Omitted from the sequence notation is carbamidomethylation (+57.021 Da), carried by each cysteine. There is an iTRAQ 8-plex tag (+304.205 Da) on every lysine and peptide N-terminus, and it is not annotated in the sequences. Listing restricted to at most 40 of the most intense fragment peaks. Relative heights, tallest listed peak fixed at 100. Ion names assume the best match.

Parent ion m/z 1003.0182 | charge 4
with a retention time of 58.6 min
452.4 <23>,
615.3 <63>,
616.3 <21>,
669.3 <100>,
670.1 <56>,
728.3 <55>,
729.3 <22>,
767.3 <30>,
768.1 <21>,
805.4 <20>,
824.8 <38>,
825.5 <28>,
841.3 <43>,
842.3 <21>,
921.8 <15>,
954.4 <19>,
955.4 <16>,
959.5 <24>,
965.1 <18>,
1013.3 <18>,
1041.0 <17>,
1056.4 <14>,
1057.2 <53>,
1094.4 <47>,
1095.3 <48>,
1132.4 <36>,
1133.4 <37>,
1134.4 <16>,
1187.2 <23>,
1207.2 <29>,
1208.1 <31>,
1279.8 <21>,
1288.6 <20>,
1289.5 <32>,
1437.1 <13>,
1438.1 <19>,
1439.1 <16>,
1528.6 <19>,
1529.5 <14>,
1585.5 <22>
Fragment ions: 452.4: y3 +NYR | 615.3: y4 +Y | 728.3: y5 +L | 841.3: y6 +I | 954.4: y7 +I | 965.1: y16 2+ | 1132.4: y19 2+ +ATY | 669.3: b7 2+ | 767.3: b9 2+ +PV | 824.8: b10 2+ +D | 959.5: b13 2+ +PAT | 1041.0: b14 2+ +Y | 1133.4: b16 2+ +GQ | 1207.2: b17 2+ +F | 1528.6: b23 2+ | 1279.8: b18-H2O 2+ or y22-NH3 2+ | 1438.1: b22-H2O 2+ or b22-NH3 2+ | 616.3: y4 13C | 729.3: y5 13C | 842.3: y6 13C
Interpretation: IEGSDKVPVDPATYGQFYGGDSYIILYNYR (0.90)
Modified residues: only the fixed ones
Error: +0.8 ppm
Intensity explained: 56%
Bonds covered: 13 of 29
Measured neutral mass: 4008.044 Da
Order not shown by the fragments: I1-V7, P8-V9, A12-T13, G15-Q16, Y18-Y23, N28-R30

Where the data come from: The sample derives from Rattus rattus. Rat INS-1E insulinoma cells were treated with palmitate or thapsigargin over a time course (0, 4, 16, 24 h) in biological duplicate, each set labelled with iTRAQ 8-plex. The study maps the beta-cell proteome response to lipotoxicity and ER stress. Proteins were proteolysed with trypsin. Fragmentation was carried out by CID, with LTQ Orbitrap Velos as the instrument. The fragment scans are low resolution (about ±0.5 m/z).